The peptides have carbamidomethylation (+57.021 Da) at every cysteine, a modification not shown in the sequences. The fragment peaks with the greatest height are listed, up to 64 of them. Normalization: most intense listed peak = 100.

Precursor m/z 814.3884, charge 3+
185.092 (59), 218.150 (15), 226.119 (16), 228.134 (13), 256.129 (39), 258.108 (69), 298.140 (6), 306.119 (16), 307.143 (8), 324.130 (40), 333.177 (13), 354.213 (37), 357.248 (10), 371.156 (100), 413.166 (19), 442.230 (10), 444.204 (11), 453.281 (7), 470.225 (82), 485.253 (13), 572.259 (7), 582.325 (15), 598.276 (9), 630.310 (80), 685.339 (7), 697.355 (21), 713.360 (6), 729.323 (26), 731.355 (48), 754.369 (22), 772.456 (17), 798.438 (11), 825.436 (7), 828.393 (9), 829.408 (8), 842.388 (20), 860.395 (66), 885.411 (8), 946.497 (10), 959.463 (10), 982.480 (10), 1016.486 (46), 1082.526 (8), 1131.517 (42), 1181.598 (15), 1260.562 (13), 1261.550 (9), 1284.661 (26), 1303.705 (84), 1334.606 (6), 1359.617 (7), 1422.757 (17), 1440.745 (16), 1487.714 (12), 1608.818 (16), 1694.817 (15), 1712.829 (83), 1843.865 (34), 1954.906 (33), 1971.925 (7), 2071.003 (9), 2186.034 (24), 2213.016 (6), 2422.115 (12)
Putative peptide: (+43.01)-AAADVQMPQKVENGVETPAEDAK (prob. 20%); alternatively AAADVQMPQK(+43.01)VENGVETPAEDAK (prob. 15%)
Labelled peaks (best match):
- 218.150: y2
- 333.177: y3
- 630.310: y6
- 731.355: y7
- 860.395: y8
- 959.463: y9
- 1016.486: y10
- 444.204: y4-H2O
- 307.143: y6-NH3++
- 842.388: y8-H2O
- 1694.817: y16-NH3
- 258.108: int(AAD)
- 298.140: int(PAE)
- 354.213: int(PQK)
- 413.166: int(PAED)
- 453.281: int(PQKV)
- 485.253: int(MPQK)
- 582.325: int(PQKVE)

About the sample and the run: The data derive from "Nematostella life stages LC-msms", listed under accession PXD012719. Organism: Nematostella vectensis. Proteolysis: trypsin. MS/MS acquired on Q Exactive. The peak lists were processed by MaxQuant, which moves fragments of known charge to their 1+ m/z.